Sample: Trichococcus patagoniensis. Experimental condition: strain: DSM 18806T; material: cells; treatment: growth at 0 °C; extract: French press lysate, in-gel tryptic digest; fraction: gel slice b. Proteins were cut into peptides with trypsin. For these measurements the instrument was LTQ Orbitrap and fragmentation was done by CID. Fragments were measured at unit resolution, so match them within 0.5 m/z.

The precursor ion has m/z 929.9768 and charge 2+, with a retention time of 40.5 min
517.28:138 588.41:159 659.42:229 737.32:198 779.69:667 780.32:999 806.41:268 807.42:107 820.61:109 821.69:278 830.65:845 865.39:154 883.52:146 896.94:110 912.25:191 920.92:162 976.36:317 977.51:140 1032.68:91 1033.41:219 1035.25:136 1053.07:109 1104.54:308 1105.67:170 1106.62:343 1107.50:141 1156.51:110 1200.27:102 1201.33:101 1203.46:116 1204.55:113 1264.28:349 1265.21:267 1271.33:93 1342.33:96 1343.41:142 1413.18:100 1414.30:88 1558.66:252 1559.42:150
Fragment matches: 517.28 y5, 588.41 y6, 659.42 y7, 737.32 b7-H2O, 780.32 y15++, 806.41 y8, 807.42 y8 M+1, 830.65 y16++, 865.39 b8-H2O, 883.52 b8, 920.92 parent-H2O++, 976.36 y10, 977.51 y10 M+1, 1104.54 y11, 1105.67 y11 M+1, 1203.46 y12, 1558.66 y15
Peptide candidates:
  AQTPEEVQGLFAAAEAAR	99%
Molecular formula: C80H127N23O28
Intensity explained: 53%
Bonds covered: 9 of 17
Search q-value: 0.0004
Neutral mass: 1857.939 Da
Order taken from the database: A1-Q2, P4-E6, G9-L10, A14-R18